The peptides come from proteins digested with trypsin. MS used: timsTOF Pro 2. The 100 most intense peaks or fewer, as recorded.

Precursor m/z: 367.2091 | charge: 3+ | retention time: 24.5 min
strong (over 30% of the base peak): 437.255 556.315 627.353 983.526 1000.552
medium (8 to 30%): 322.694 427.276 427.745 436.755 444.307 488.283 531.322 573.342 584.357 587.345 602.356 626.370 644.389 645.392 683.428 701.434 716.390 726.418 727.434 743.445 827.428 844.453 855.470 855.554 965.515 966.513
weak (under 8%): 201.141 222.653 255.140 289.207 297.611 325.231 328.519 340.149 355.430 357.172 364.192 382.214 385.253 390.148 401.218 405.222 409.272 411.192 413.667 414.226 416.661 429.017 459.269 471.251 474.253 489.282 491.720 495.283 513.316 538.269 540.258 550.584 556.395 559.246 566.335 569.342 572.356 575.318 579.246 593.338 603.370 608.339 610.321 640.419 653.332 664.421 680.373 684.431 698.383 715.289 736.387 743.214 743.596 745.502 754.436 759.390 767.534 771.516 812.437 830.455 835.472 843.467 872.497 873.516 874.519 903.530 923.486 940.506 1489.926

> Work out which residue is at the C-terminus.
R, arginine.

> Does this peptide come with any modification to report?
Modifications to report: none.

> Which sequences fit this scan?
VQEVAELRR
Chance of being right: 99%
Other candidates: none

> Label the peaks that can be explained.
{"627.353": "y5-NH3", "983.526": "y8-NH3", "1000.552": "y8", "556.315": "y4-NH3", "644.389": "y5", "427.745": "y7-H2O^2", "436.755": "y7^2", "322.694": "y5^2", "743.445": "y6", "427.276": "y3-NH3", "645.392": "y5 M+1", "573.342": "y4", "444.307": "y3", "726.418": "y6-NH3", "626.370": "y5-H2O", "855.470": "y7-NH3", "222.653": "y3^2", "357.172": "b3", "872.497": "y7", "340.149": "b3-NH3"}

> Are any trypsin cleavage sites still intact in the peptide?
The enzyme failed to cut after R8, giving a count of 1.